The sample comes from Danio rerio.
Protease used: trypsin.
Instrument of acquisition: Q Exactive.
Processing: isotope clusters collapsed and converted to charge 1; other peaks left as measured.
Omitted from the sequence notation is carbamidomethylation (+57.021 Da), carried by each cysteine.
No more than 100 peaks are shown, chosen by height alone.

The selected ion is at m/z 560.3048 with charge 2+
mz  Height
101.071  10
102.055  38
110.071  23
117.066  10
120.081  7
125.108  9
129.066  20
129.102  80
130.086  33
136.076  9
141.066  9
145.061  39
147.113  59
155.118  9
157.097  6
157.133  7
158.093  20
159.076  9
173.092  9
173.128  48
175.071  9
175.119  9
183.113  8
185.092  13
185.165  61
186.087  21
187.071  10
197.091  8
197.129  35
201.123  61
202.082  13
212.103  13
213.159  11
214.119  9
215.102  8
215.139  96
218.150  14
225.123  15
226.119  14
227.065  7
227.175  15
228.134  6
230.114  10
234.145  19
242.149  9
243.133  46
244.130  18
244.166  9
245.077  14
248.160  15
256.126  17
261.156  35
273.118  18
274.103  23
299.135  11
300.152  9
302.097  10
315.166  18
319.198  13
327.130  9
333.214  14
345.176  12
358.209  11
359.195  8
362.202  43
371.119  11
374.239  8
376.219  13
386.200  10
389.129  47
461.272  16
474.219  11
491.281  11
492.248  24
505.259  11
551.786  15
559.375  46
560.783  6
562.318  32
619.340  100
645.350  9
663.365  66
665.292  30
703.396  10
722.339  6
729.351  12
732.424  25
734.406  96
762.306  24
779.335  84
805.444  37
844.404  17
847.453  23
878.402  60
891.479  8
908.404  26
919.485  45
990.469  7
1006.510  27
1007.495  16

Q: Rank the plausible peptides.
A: LSNAATTVTNK
Estimated probability: 99%
Other candidates: none found

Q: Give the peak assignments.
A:
734.406,y7
129.102,y1-H2O
663.365,y6
201.123,b2
147.113,y1
173.128,a2
919.485,y9
362.202,y3
805.444,y8
261.156,y2
130.086,y1-NH3
562.318,y5
1006.510,y10
273.118,SNA internal
244.130,y2-NH3
315.166,b3
461.272,y4
551.786,parent-NH3²⁺
345.176,y3-NH3
358.209,a4
386.200,b4
645.350,y6-H2O
359.195,y7-NH3²⁺
183.113,b2-H2O

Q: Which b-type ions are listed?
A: b2, b3 and b4.

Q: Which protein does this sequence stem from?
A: Vesicular inhibitory amino acid transporter (slc32a1, A1L1T3), residues 13 to 23.

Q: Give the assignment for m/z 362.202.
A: The ion observed at m/z 362.202 is y3. It represents the last 3 residues (TNK), charge 1+.

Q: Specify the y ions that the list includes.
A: y1, y2, y3, y4, y5, y6, y7, y8, y9 and y10.